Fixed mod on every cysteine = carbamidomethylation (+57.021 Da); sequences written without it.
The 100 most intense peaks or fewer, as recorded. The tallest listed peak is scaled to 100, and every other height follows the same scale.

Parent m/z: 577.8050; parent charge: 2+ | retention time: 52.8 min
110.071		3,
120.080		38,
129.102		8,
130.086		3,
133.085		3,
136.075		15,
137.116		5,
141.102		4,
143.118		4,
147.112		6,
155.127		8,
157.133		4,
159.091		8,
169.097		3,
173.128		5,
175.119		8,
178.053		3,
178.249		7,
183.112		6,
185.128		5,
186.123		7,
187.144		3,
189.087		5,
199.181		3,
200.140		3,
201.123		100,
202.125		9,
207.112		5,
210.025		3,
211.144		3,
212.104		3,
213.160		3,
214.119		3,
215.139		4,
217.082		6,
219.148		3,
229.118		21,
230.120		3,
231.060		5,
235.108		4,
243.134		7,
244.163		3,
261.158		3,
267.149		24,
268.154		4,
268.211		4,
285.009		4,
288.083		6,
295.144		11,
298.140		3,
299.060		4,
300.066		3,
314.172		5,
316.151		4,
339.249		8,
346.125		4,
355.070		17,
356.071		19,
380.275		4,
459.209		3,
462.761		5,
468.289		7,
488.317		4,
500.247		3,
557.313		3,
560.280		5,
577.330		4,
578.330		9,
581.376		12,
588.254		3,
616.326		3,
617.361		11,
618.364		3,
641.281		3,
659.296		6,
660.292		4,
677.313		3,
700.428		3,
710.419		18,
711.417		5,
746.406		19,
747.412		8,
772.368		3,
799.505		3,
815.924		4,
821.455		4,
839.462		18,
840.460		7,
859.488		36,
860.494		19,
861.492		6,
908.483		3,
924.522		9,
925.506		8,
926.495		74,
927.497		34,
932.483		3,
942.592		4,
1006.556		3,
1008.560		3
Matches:
1) DLSEELEALK[+8.0142]: almost certain
Modifications: a heavy SILAC label on K10 | Calculated monoisotopic mass: 1153.5958 Da | Mass error: -0.3 ppm | Protein match: Myosin-10 (MYH10, P35580) | Protein positions: 1143-1152 | Measured neutral mass: 1153.595 Da
Peaks accounted for: y1-H2O at 137.116, y1 at 155.127, a2 at 201.123, a2 iso1 at 202.125, b2 at 229.118, b2 iso1 at 230.120, y2 at 268.211, b3-H2O at 298.140, internal-LEA at 314.172, b3 at 316.151, y3 at 339.249, internal-SEE at 346.125, internal-LSEE at 459.209, y4 at 468.289, y5 at 581.376, y6 at 710.419, y6 iso1 at 711.417, y7-H2O at 821.455, y7 at 839.462, y7 iso1 at 840.460, y8-H2O at 908.483, y8 at 926.495, y8 iso1 at 927.497

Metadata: Sample organism: Homo sapiens. Sample details: strain: PC-3; material: cells; extract: streptavidin pull-down of APEX-biotinylated proteins; silac mix: light empty-vector APEX control and heavy APEX-G3BP1. Proteins were digested with trypsin. How were the spectra acquired? On Orbitrap Fusion Lumos, using HCD.